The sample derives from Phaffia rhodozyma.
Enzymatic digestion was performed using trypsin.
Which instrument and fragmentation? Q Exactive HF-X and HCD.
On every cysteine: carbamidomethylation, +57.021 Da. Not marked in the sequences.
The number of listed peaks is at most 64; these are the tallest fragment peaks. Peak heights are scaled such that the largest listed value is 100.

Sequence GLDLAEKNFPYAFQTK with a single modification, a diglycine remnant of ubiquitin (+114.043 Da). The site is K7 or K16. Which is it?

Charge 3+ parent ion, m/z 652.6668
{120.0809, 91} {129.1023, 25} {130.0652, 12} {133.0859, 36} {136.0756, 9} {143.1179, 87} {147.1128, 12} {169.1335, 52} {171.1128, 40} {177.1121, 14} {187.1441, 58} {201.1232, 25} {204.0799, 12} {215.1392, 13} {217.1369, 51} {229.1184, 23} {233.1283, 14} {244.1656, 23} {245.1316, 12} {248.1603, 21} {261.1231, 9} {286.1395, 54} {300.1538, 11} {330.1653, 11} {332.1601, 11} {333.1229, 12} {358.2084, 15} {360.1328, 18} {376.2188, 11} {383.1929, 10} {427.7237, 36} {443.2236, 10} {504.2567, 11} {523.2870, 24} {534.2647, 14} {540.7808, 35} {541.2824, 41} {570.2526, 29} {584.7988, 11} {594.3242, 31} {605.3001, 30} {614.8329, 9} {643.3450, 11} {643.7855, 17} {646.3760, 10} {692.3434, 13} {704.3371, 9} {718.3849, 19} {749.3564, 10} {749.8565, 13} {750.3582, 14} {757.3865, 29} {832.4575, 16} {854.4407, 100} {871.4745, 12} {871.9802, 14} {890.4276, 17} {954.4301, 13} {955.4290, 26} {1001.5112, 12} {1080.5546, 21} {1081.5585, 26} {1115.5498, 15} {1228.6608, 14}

The peptide is GLDLAEK[+114.0429]NFPYAFQTK; the site is K7. Supporting ion data: y7²⁺ at 427.7237, y5 at 594.3242 and y7 at 854.4407. Fit: K7, not K16.

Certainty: 99%
Assignments: [(854.4407, "y7"), (120.0809, "Imm-F"), (143.1179, "a2"), (286.1395, "b3"), (171.1128, "b2"), (427.7237, "y7²⁺"), (594.3242, "y5"), (757.3865, "y6"), (129.1023, "y1-H2O"), (523.2870, "y4"), (248.1603, "y2"), (358.2084, "y3-H2O"), (1115.5498, "y9"), (1001.5112, "y8"), (147.1128, "y1"), (504.2567, "int(K[+114.0429]NF)"), (376.2188, "y3"), (300.1538, "int(DLA)"), (332.1601, "int(PYA)"), (443.2236, "int(AEK[+114.0429])"), (136.0756, "Imm-Y")]